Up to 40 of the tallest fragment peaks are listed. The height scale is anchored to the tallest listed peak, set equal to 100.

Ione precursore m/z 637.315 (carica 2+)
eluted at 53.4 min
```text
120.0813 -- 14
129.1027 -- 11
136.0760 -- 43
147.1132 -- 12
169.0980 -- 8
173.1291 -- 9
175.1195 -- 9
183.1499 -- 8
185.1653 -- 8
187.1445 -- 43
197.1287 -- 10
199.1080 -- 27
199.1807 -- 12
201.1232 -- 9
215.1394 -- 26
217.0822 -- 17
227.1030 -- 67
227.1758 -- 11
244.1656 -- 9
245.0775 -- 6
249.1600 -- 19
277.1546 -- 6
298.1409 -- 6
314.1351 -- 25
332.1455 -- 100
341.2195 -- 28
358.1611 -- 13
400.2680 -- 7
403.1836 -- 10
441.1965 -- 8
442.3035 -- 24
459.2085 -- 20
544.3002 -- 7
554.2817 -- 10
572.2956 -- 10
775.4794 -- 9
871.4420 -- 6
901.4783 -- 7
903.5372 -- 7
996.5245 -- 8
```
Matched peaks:
169.0980: AP internal
187.1445: a2
197.1287: b2-H2O
199.1080: PE-CO internal
199.1807: IL-CO internal
215.1394: b2
217.0822: y2-H2O
227.1030: PE internal
227.1758: IL internal
245.0775: ED internal
298.1409: APE internal
314.1351: y3-H2O
332.1455: y3
358.1611: LED internal
403.1836: y4
441.1965: b4-H2O
459.2085: b4
544.3002: a5
554.2817: b5-H2O
572.2956: b5
871.4420: b8
Putative peptide: TLEDILADAPES - good
PTMs: none
Chemical formula: C54H88N12O23
Bond coverage: 5 of 11
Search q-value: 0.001
From protein: Stimulator of interferon genes protein (STING1, Q86WV6)
Location: 294-305
Taxon: Homo sapiens
Order taken from the database: T1-L2, E3-D4, L6-D8, P10-S12

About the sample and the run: Taxon: Homo sapiens. The study looks for proteins that interact with STING under hypoxia in a breast cancer cell line, using anti-Flag immunoprecipitation of Flag-STING followed by gel separation and LC-MS/MS. It also maps phosphorylation of purified ADSL by IKKβ in an in vitro kinase assay. Experimental condition: strain: BT-549; material: cells; genotype: Flag-STING expression; treatment: anti-Flag immunoprecipitation. Digest: trypsin. Instrument used: LTQ Orbitrap Elite. Fragmentation used: HCD.